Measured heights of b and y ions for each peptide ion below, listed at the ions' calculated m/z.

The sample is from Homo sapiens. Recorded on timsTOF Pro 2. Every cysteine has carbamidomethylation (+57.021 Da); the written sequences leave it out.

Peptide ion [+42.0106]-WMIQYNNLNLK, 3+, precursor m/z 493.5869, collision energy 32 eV
360.14 (599) b2; 601.28 (212) b4; 601.37 (788) y5; 715.41 (826) y6; 878.39 (1000) b6; 878.47 (583) y7;
1006.53 (205) y8

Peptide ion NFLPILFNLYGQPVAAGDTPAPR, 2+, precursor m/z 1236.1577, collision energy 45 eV
272.17 (374) y2; 375.20 (345) b3; 440.26 (180) y4; 472.26 (180) b4; 541.31 (461) y5; 585.34 (97) b5;
698.42 (243) b6; 713.36 (291) y7; 784.39 (214) y8; 845.49 (97) b7; 855.43 (296) y9; 1051.55 (199) y11;
1072.62 (281) b9; 1179.61 (112) y12; 1235.68 (281) b10; 1236.63 (1000) y13; 1292.70 (121) b11

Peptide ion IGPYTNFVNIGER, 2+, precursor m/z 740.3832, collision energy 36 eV
268.17 (1000) b3; 361.18 (643) y3; 431.23 (612) b4; 474.27 (235) y4; 588.31 (816) y5; 646.32 (796) b6;
687.38 (908) y6; 834.45 (755) y7; 948.49 (245) y8; 1049.54 (561) y9; 1119.58 (316) b10; 1212.60 (204) y10

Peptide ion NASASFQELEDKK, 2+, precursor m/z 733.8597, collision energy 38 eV
273.12 (212) b3; 275.21 (1000) y2; 390.23 (824) y3; 519.28 (741) y4; 632.36 (765) y5; 706.32 (118) b7;
761.40 (776) y6; 835.36 (565) b8; 889.46 (577) y7; 1036.53 (612) y8; 1077.48 (741) b10; 1123.56 (847) y9;
1192.51 (235) b11; 1194.60 (506) y10; 1281.63 (494) y11

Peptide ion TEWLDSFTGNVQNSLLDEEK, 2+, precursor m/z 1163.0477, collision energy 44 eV
633.31 (718) y5; 732.32 (747) b6; 833.43 (605) y7; 879.39 (578) b7; 980.44 (1000) b8; 1174.59 (789) y10;
1446.71 (704) y13

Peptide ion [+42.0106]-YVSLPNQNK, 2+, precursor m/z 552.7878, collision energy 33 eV
389.21 (1000) y3; 505.27 (629) b4; 602.32 (481) b5; 716.36 (194) b6; 800.43 (519) y7; 844.42 (435) b7

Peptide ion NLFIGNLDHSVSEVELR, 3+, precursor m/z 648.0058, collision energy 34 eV
288.20 (718) y2; 375.20 (476) b3; 516.31 (456) y4; 585.79 (1000) y10++; 645.36 (835) y5; 649.33 (825) b12++;
699.35 (787) y12++; 727.87 (660) y13++; 732.39 (913) y6; 784.41 (641) y14++; 831.46 (427) y7; 857.94 (835) y15++;
918.49 (301) y8; 1024.52 (437) b9; 1055.55 (320) y9; 1170.57 (592) y10; 1283.66 (350) y11